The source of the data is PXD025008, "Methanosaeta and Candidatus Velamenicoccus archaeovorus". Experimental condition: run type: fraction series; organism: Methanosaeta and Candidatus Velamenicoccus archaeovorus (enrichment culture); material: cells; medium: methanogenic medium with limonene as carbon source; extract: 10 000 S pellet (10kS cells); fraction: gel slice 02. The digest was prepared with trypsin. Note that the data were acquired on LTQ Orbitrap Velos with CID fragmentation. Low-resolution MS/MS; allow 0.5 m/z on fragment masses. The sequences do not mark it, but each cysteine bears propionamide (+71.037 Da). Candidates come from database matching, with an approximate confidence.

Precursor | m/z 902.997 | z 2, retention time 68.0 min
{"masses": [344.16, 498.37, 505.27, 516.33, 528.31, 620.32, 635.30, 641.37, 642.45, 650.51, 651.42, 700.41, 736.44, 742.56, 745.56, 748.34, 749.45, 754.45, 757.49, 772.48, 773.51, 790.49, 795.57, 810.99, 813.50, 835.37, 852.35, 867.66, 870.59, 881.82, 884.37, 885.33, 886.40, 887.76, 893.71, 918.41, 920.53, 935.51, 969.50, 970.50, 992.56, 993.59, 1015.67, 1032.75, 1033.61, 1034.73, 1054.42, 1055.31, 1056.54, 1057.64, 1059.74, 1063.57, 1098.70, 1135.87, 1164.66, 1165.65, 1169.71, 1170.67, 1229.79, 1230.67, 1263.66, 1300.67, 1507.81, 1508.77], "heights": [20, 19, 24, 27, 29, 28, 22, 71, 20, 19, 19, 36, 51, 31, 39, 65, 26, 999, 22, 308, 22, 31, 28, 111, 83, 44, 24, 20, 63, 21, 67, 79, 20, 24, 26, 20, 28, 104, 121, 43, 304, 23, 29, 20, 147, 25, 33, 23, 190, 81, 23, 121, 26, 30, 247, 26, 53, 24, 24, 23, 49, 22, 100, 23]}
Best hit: ALIPFVTAGYPGLGATEK
Confidence: 99%
Modifications: none
Chemical formula: C85H133N19O24
Share of listed intensity explained: 68%
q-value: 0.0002
Precursor neutral mass: 1803.979 Da
Fragment annotation:
505.27 → y5
641.37 → b6
642.45 → b6 13C
742.56 → b7
754.45 → y15²⁺ or y8-H2O
772.48 → y8
773.51 → y8 13C
795.57 → b8-H2O
810.99 → y16²⁺
813.50 → b8
870.59 → b9
918.41 → y9-NH3
935.51 → y9
992.56 → y10
993.59 → y10 13C
1015.67 → b10-H2O
1033.61 → b10
1034.73 → b10 13C
1063.57 → y11
1164.66 → y12
1165.65 → y12 13C
1169.71 → b12-H2O
1170.67 → b12-H2O 13C
1263.66 → y13
1300.67 → b13
1507.81 → y15
1508.77 → y15 13C